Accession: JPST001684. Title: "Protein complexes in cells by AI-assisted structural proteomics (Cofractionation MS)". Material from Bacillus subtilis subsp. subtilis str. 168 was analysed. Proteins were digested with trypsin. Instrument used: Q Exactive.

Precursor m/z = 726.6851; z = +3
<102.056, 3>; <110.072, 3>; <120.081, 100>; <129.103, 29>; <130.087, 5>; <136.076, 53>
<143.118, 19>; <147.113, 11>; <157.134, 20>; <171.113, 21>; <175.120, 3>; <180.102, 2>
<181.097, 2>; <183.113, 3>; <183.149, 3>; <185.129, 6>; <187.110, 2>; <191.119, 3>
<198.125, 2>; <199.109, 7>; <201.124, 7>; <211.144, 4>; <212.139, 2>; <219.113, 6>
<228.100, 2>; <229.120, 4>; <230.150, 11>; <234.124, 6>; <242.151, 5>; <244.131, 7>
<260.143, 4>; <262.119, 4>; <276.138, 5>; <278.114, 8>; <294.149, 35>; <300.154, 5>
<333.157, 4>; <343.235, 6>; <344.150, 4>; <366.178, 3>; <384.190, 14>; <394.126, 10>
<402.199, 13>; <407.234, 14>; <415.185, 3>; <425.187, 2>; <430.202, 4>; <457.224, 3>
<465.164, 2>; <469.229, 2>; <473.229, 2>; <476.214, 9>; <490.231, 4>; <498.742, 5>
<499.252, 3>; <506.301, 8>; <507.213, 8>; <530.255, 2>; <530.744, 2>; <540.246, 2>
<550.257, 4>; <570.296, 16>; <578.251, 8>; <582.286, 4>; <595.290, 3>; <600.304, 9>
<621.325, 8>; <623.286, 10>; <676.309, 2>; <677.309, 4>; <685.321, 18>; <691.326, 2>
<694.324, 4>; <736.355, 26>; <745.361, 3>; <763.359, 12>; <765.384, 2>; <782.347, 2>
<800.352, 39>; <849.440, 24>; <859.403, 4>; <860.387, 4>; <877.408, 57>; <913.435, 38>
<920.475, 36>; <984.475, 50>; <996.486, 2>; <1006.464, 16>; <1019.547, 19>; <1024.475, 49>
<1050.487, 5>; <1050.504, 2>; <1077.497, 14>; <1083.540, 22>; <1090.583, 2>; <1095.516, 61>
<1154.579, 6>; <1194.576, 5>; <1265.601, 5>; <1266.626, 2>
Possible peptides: {"KDGTPTYNFAVAIDDYLM[Oxidation]K": "firm"}
Modified residues: oxidation on M18
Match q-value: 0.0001
Source protein: Glutamate--tRNA ligase (gltX, P22250)
Protein's organism: Bacillus subtilis
Order not shown by the fragments: K1-D2, G3-T4
Peak annotations:
| m/z | ion |
|---|---|
| 147.113 | y1 |
| 294.149 | y2 |
| 407.234 | y3 |
| 570.296 | y4 |
| 685.321 | y5 |
| 800.352 | y6 |
| 913.435 | y7 |
| 457.224 | y7^2+ |
| 984.475 | y8 |
| 1083.540 | y9 |
| 1154.579 | y10 |
| 244.131 | b2 |
| 402.199 | b4 |
| 499.252 | b5 |
| 600.304 | b6 |
| 763.359 | b7 |
| 877.408 | b8 |
| 1024.475 | b9 |
| 1095.516 | b10 |
| 1194.576 | b11 |
| 129.103 | y1-H2O |
| 130.087 | y1-NH3 |
| 230.150 | y2-CH4SO |
| 276.138 | y2-H2O |
| 343.235 | y3-CH4SO |
| 506.301 | y4-CH4SO |
| 621.325 | y5-CH4SO |
| 736.355 | y6-CH4SO |
| 782.347 | y6-H2O |
| 849.440 | y7-CH4SO |
| 920.475 | y8-CH4SO |
| 1019.547 | y9-CH4SO |
| 1090.583 | y10-CH4SO |
| 384.190 | b4-H2O |
| 582.286 | b6-H2O |
| 745.361 | b7-H2O |
| 859.403 | b8-H2O |
| 860.387 | b8-NH3 |
| 430.202 | b8-H2O^2+ |
| 1006.464 | b9-H2O |
| 1077.497 | b10-H2O |
| 996.486 | a9 |
| 143.118 | internal AV-CO |
| 157.134 | internal AI-CO |
| 171.113 | internal AV |
| 181.097 | internal TP-H2O |
| 185.129 | internal AI |
| 191.119 | internal FA-CO |
| 199.109 | internal TP |
| 201.124 | internal ID-CO |
| 219.113 | internal FA |
| 229.120 | internal ID |
| 234.124 | internal NF-CO |
| 242.151 | internal AVA |
| 262.119 | internal NF |
| 278.114 | internal YN |
| 300.154 | internal TPT |
| 333.157 | internal NFA |
| 394.126 | internal DDY |
| 415.185 | internal AIDD |
| 476.214 | internal PTYN |
| 507.213 | internal IDDY |
| 623.286 | internal PTYNF |
| 694.324 | internal PTYNFA |
| 120.081 | imm. F |
| 136.076 | imm. Y |